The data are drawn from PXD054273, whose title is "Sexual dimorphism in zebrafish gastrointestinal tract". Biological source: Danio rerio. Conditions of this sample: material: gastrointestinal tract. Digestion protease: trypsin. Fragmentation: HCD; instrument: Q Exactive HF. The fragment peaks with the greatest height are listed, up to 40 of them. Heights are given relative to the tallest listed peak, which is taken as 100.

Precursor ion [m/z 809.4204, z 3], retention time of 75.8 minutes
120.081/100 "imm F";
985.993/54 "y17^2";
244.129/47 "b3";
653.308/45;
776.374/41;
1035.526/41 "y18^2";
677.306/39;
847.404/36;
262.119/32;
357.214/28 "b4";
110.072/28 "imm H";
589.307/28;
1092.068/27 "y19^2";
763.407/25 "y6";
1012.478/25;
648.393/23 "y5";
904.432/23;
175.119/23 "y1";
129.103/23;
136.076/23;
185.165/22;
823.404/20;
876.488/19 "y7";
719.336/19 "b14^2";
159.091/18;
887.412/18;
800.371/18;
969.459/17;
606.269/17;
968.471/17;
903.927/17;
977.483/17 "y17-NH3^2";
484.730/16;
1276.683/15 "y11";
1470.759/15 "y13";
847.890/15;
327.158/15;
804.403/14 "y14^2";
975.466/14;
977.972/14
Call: SGVLVSEFHGHSAEILDFVLNR 0.99
Modifications: none | Calculated monoisotopic mass: 2425.2390 Da | Residues the ladder does not order: S1-V3, S6-F8, G10-H11, S12-E14, F18-N21